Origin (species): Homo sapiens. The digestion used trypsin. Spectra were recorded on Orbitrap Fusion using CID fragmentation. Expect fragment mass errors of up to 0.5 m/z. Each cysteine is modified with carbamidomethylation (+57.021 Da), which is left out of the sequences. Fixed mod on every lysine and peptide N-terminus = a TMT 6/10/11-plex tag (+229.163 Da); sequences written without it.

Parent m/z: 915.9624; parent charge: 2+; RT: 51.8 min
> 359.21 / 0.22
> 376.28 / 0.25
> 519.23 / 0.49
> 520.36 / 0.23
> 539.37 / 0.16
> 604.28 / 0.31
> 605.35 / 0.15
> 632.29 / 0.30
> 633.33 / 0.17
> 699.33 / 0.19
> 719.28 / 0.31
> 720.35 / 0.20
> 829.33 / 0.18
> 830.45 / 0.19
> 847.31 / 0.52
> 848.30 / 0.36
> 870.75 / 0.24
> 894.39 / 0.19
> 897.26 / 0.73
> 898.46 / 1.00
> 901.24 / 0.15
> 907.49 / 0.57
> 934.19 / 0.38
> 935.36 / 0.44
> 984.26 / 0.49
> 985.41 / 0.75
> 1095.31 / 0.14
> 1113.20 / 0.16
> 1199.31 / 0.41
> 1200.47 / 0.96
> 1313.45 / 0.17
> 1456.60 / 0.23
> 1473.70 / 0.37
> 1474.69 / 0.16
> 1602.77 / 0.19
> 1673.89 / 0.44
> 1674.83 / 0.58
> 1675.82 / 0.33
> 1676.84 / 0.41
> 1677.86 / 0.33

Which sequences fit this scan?
ECISQSPTCYK
Assignment confidence: 0.99
Not ruled out: none in contention

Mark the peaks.
897.26 → y5
847.31 → b5
519.23 → b2
984.26 → y6
1199.31 → y8
934.19 → b6
848.30 → b5 isotope
604.28 → a3
719.28 → b4
632.29 → b3
376.28 → y1
359.21 → b1
699.33 → y3
830.45 → b5-NH3
829.33 → b5-H2O
539.37 → y2
1095.31 → y7-NH3

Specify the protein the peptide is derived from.
NBAS subunit of NRZ tethering complex (NBAS, A2RRP1), residues 1247 to 1257.

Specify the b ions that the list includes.
b1, b2, b3, b4, b5 and b6.